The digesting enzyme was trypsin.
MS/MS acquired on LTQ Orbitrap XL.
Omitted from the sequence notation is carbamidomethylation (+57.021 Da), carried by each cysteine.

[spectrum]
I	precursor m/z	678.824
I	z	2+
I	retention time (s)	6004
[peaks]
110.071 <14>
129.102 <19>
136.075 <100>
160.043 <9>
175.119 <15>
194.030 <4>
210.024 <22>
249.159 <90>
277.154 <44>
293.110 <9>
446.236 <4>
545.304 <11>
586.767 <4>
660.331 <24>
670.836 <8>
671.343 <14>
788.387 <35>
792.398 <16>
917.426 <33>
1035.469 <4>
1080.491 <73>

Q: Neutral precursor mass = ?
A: M = (m/z − 1.00728) × 2 = 1355.633 Da.

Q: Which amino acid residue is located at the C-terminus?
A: Arginine [R].

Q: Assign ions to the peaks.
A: 136.08 Y immonium; 175.12 y1; 249.16 a2; 277.15 b2; 293.11 YE internal; 446.24 y4; 545.30 y5; 660.33 y6; 788.39 y7; 917.43 y8; 1080.49 y9

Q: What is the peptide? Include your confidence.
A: LYYEQDVEAAR
Confidence: 99%

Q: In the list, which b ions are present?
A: b2.

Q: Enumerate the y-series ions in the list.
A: y1, y4, y5, y6, y7, y8 and y9.

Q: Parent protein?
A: RNA polymerase sigma factor RpoH (rpoH, Q7CCA6), residues 42 to 52.

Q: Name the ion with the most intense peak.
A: At m/z 136.075 the ion is Y immonium, which denotes the immonium ion of tyrosine.